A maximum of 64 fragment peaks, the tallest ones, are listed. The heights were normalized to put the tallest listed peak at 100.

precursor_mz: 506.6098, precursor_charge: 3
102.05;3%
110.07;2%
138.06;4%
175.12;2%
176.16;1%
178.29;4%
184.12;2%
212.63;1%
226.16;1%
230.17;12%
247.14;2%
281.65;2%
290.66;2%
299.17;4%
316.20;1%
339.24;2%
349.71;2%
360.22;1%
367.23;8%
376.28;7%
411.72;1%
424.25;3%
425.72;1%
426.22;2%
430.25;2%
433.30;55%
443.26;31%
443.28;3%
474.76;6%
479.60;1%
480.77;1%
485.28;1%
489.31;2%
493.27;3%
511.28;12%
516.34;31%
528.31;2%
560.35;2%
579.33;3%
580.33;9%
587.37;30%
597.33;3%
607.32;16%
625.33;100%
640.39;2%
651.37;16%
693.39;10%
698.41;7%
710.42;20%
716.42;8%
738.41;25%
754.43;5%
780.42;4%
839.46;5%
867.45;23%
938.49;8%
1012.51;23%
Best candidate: [TMT6plex]-HGSNLEAM[Oxidation]GK[TMT6plex]
ID confidence: almost certain, 99%
PTMs: a TMT 6/10/11-plex tag on the N-terminus, oxidation on M8 and a TMT 6/10/11-plex tag on K10 | Elemental formula: C58[13C]8H110N16[15N]2O20S | Mass error: +0.1 ppm | Intensity explained: 76% | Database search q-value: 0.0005
Assignments:
102.05  immonium E
110.07  immonium H
184.12  b1^2
212.63  b2^2
230.17  whole tag
247.14  b3-18^2
339.24  a1
367.23  b1
376.28  y1
424.25  b2
425.72  b6-17^2
433.30  y2
485.28  precursor-64^3
493.27  b3-18
511.28  b3
516.34  y3-64
580.33  y3
587.37  y4-64
597.33  a4
607.32  b4-18
625.33  b4
651.37  y4
710.42  a5
716.42  y5-64
738.41  b5
780.42  y5
839.46  a6
867.45  b6
938.49  b7

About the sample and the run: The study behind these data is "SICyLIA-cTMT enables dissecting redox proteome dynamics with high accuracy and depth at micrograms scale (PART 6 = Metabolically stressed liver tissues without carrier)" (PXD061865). The sample originates from Mus musculus. This study develops SICyLIA-TMT, which labels reduced and reversibly oxidized cysteines with light and heavy iodoacetamide and multiplexes samples with TMT, to quantify cysteine oxidation and protein levels together. This part measures liver tissue from leptin-deficient obese ob/ob mice and lean wild-type mice without a carrier channel, with all samples mixed in one TMT set. Recorded for this sample: strain: C57BL/6J background; material: liver; tmt channels: wild type and ob/ob mouse livers. The protease used was trypsin. Instrument used: Orbitrap Fusion Lumos. Peaks come from MaxQuant's processed lists, in which most multiply charged fragments are given as 1+.